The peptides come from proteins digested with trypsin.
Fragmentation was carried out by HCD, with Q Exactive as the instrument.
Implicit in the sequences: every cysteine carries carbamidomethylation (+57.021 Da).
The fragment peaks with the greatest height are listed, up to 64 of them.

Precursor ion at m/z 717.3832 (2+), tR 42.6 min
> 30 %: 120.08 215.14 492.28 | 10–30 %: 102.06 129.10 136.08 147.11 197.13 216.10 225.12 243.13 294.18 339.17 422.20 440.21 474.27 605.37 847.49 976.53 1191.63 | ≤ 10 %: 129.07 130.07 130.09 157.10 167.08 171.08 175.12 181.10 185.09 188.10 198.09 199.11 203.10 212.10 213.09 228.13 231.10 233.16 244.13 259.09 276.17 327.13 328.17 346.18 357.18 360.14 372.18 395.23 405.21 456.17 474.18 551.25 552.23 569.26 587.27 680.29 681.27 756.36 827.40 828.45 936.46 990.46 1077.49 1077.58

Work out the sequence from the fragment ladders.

The precursor sits at m/z 717.3832 with charge 2+, so the neutral mass is 1432.752 Da.

y series (read from the C-terminus; start 19.018, water plus a proton):
y1 147.11: +128.09 = K
y2 294.18: +147.07 = F
y3 395.23: +101.05 = T
y4 492.28: +97.05 = P
y5 605.37: +113.09 = L/I
y7 847.49: +242.12 = a gap that may be E + L/I, or K + N, or N + Q (this step gives no order)
y8 976.53: +129.04 = E
y9 1077.58: +101.05 = T
y10 1191.63: +114.05 = N
Going from the last y ion to the whole peptide (MH+): 242.13 = a gap that may be E + L/I, or K + N (this step gives no order)

Starting from a proton (1.007), the b series reads from the N-terminus:
b2 243.13: +242.12 = a gap that may be E + L/I, or K + N (this step gives no order)
b3 357.18: +114.05 = N
b5 587.27: +230.09 = a gap that may be E + T, or M + V (this step gives no order)

Combined: [242.12 Da]NTE[242.12 Da]LPTFK. These steps give only the mass of each gap. I and L are not distinguished.

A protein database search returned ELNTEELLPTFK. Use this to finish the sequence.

- EL: calculated 242.127, observed 242.12
- EL: calculated 242.127, observed 242.12
Peptide mass: 1432.745 Da (calculated).

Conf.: 0.99
Explained peaks: y4 at 492.28, a2 at 215.14, immonium F at 120.08, y2 at 294.18, y7 at 847.49, b2 at 243.13, y5 at 605.37, b2-H2O at 225.12, y8 at 976.53, b3-H2O at 339.17, internal NT at 216.10, y1-H2O at 129.10, y1 at 147.11, a1 at 102.06, y4-H2O at 474.27, y10 at 1191.63, b4-H2O at 440.21, y9 at 1077.58, y1-NH3 at 130.09, internal PT-H2O at 181.10, internal NT-CO at 188.10, internal NT-H2O at 198.09, b5-H2O at 569.26, y3 at 395.23, internal TE at 231.10, internal TE-H2O at 213.09, internal PTF-H2O at 328.17, internal EE at 259.09, b3 at 357.18, internal TEE at 360.14, internal PT at 199.11, internal TE-CO at 203.10, y2-H2O at 276.17, internal LN at 228.13, internal NTEE at 474.18, internal EEL at 372.18, b5 at 587.27, internal PTF at 346.18